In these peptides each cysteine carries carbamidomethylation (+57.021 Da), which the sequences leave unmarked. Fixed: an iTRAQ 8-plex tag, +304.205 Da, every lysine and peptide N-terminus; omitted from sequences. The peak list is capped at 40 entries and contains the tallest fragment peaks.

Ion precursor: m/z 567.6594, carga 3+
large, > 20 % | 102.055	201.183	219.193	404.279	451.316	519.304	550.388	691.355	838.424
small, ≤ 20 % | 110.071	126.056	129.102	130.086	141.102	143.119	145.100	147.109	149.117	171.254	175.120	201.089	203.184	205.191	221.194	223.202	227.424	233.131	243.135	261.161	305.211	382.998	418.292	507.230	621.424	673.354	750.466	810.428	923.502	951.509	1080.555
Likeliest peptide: VDGDFLEAVK
Confidence in the match: very strong
Mods: only the fixed ones
Calculated mass: 1699.9606 Da
Error: -2.5 ppm
Bonds covered: 8 of 9
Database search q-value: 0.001
Order not shown by the fragments: G3-D4
Assigned peaks: 451.32 -> y1, 550.39 -> y2, 621.42 -> y3, 750.47 -> y4, 404.28 -> b1, 519.30 -> b2, 691.36 -> b4, 838.42 -> b5, 951.51 -> b6, 1080.56 -> b7, 673.35 -> b4-H2O, 810.43 -> a5, 243.14 -> internal-LE, 261.16 -> internal-FL, 102.06 -> Imm-E, 305.21 -> cleaved tag

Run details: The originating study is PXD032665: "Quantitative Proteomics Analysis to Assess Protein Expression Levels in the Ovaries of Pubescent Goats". The sample is from Capra hircus. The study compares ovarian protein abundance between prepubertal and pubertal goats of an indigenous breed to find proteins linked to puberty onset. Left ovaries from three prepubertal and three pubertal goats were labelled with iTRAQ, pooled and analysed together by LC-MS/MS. Digestion: trypsin. Instrument: Q Exactive HF.